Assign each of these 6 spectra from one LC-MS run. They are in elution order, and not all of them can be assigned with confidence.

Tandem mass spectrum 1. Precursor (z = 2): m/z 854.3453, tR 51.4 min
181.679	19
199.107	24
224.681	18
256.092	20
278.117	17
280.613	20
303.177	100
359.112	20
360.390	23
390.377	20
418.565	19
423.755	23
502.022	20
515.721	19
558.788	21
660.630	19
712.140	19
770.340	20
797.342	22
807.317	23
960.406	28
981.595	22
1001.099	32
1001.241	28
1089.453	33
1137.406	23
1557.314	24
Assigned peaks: 199.107 b2, 303.177 y2, 797.342 y6, 960.406 y7, 1089.453 y8
Call: TPTDGM[+15.9949]EYYSEDQR, high, 90%
Mass error: +1.8 ppm
Explained intensity: 31%
Bond coverage: 5 of 13

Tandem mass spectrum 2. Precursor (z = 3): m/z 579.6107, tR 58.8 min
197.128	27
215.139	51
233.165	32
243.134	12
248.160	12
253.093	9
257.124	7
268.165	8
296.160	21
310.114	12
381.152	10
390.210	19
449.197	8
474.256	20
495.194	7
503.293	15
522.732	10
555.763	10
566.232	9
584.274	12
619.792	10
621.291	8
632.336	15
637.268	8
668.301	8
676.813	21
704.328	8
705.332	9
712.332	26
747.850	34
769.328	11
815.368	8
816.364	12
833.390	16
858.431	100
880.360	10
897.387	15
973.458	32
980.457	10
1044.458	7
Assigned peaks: 215.139 a2, 243.134 b2, 253.093 internal HD, 257.124 internal AAN, 296.160 b3-18, 310.114 internal GHD, 381.152 internal AGHD, 390.210 y3, 503.293 y4, 555.763 y9^2, 584.274 y10^2, 619.792 y11^2, 632.336 y5, 668.301 y12-17^2, 676.813 y12^2, 712.332 y13^2, 747.850 y14^2, 858.431 y7, 973.458 y8
Call: ELAANAGHDPEEISQR, very high, 99%
Mass error: -1.3 ppm
Explained intensity: 62%
Bond coverage: 11 of 15

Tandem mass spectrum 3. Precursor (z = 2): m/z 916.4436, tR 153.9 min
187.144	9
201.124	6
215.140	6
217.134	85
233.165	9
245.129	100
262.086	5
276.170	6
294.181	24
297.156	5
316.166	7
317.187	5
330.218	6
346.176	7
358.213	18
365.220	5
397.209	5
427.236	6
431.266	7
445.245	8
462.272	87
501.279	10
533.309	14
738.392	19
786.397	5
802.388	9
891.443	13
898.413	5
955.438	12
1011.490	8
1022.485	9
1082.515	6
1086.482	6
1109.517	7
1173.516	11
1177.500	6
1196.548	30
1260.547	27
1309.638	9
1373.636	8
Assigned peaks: 187.144 a2, 215.140 b2, 276.170 y2-18, 294.181 y2, 316.166 internal PAF, 346.176 internal TPF, 358.213 internal PFI, 365.220 y3, 445.245 y4-17, 462.272 y4, 533.309 y5, 891.443 y9-64, 898.413 y8, 955.438 y9, 1022.485 y10-64, 1086.482 y10, 1109.517 y11-64, 1173.516 y11, 1196.548 y12-64, 1260.547 y12, 1309.638 y13-64, 1373.636 y13
Call: LTPFISSMGSM[+15.9949]MAPAFK, low, 60%; LTPFISSMGSMM[+15.9949]APAFK, low, 40%

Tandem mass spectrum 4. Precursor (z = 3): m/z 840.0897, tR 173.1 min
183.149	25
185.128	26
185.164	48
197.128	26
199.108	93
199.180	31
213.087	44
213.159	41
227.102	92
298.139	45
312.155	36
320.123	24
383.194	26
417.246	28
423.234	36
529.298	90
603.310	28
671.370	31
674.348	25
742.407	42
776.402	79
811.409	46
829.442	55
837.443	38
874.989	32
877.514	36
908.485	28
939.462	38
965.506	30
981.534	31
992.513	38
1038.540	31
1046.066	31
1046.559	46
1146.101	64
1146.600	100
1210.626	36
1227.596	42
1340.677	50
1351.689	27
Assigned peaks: 312.155 internal PDV, 320.123 internal GFD, 383.194 internal APDV, 529.298 y5, 671.370 y7, 742.407 y8, 829.442 y9, 837.443 b8, 908.485 b9, 965.506 b10, 992.513 y10, 1227.596 b12, 1340.677 b13
Call: THLTIAEAAGFDLWYSAAAPDVAK, high, 90%
Mass error: -2.7 ppm
Explained intensity: 31%
Bond coverage: 10 of 23

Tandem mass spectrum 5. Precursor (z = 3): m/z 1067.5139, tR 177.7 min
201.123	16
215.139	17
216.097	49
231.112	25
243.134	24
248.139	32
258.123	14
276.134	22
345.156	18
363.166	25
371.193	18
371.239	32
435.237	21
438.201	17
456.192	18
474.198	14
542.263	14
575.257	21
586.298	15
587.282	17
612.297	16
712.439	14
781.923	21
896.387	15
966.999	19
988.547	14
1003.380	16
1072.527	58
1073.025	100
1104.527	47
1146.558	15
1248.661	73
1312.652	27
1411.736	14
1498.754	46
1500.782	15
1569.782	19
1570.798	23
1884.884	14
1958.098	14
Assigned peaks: 248.139 a2, 258.123 b2-18, 276.134 b2, 345.156 b3-18, 363.166 b3, 371.193 internal QLE, 371.239 y3-64, 435.237 y3, 438.201 internal PPEN, 474.198 b4-17, 575.257 internal PPENH, 586.298 b5-18, 587.282 b5-17, 712.439 y6-64, 988.547 y8-64, 1072.527 y18-64^2, 1073.025 y18-64^2 iso1, 1104.527 y18^2, 1248.661 y10-64, 1312.652 y10, 1498.754 y12-64, 1884.884 y15
Call: QFSQLEIFPPENHASYPYFEILDIM[+15.9949]R, low, 60%

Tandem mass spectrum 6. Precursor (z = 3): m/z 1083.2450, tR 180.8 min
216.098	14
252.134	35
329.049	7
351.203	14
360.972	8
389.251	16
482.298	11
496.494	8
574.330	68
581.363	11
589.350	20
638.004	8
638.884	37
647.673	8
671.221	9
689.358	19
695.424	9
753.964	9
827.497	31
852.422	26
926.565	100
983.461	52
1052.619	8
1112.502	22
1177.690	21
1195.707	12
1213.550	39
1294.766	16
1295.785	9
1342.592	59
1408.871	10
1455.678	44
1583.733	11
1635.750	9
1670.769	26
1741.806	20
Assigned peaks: 216.098 internal TN, 389.251 y3, 482.298 b5-17, 574.330 y5, 581.363 internal PATVLV, 589.350 b12-18^2, 638.884 b13-18^2, 689.358 y6, 695.424 b14-18^2, 753.964 b15^2, 827.497 b8, 852.422 y7, 926.565 b9, 983.461 y8, 1112.502 y9, 1177.690 b12-18, 1195.707 b12, 1213.550 y10, 1294.766 b13, 1342.592 y11, 1455.678 y12, 1583.733 y13, 1670.769 y14, 1741.806 y15
Call: KVAVTTNIVPATVLVASQLETEMYDGQTLR, very high, 99%
Mass error: -1.2 ppm
Explained intensity: 84%
Bond coverage: 16 of 29

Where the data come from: The sample was obtained from Chlorobaculum tepidum TLS. Protein digestion was performed with trypsin. The peptide ions were fragmented by HCD.